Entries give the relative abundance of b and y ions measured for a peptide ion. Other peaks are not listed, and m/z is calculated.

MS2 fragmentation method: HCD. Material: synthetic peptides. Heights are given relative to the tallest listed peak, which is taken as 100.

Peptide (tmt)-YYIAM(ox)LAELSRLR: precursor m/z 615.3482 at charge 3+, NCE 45
175.119: 63 y1
288.203: 11 y2
322.714: 17 y5²⁺
393.234: 60 b1
422.754: 8 y7²⁺
444.304: 3 y3
479.296: 8 y8²⁺
531.336: 7 y4
556.297: 100 b2
644.420: 8 y5
669.381: 69 b3
740.418: 62 b4
773.463: 4 y6
844.500: 7 y7
887.453: 4 b5
957.584: 5 y8

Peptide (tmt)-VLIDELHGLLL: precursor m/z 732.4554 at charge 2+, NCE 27
245.186: 7 y2
329.239: 3 b1
415.292: 1 y4
442.323: 3 b2
525.313: 20 b7²⁺
552.350: 7 y5
553.824: 53 b8²⁺
555.407: 4 b3
610.366: 97 b9²⁺
665.434: 2 y6
666.908: 100 b10²⁺
670.434: 8 b4
794.477: 3 y7
799.476: 12 b5
909.504: 2 y8
912.560: 12 b6
1049.619: 5 b7

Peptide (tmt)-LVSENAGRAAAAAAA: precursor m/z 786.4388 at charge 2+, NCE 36
161.092: 10 y2
343.254: 100 b1
442.323: 40 b2
528.804: 24 b8²⁺
529.355: 12 b3
564.322: 6 b9²⁺
599.841: 13 b10²⁺
635.359: 30 b11²⁺
658.397: 19 b4
670.878: 64 b12²⁺
706.396: 77 b13²⁺
729.400: 10 y9
741.915: 52 b14²⁺
772.440: 17 b5
800.437: 10 y10
843.477: 14 b6
900.499: 9 b7
914.480: 25 y11
1043.523: 10 y12
1130.555: 55 y13
1229.623: 55 y14

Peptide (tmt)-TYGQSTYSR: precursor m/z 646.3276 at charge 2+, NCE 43
175.119: 100 y1
262.151: 18 y2
331.218: 61 b1
425.214: 24 y3
494.281: 38 b2
526.262: 15 y4
551.303: 46 b3
613.294: 17 y5
679.361: 65 b4
741.353: 7 y6
766.393: 48 b5
798.374: 33 y7
867.441: 41 b6
961.437: 44 y8
1030.504: 9 b7

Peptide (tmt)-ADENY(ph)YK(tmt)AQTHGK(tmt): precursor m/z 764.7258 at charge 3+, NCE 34
285.682: 8 y3²⁺
301.207: 30 b1
336.206: 7 y4²⁺
376.276: 18 y1
400.235: 3 y5²⁺
416.234: 100 b2
433.297: 65 y2
435.753: 5 y6²⁺
545.277: 19 b3
570.356: 47 y3
614.382: 21 y7²⁺
659.320: 7 b4
671.404: 36 y4
695.914: 16 y8²⁺
711.839: 43 b7²⁺
747.358: 46 b8²⁺
799.462: 18 y5
811.387: 44 b9²⁺
817.429: 8 y9²⁺
861.911: 9 b10²⁺
870.500: 22 y6
874.450: 13 y10²⁺
902.349: 2 b5
938.972: 17 y11²⁺
958.951: 3 b12²⁺
996.485: 12 y12²⁺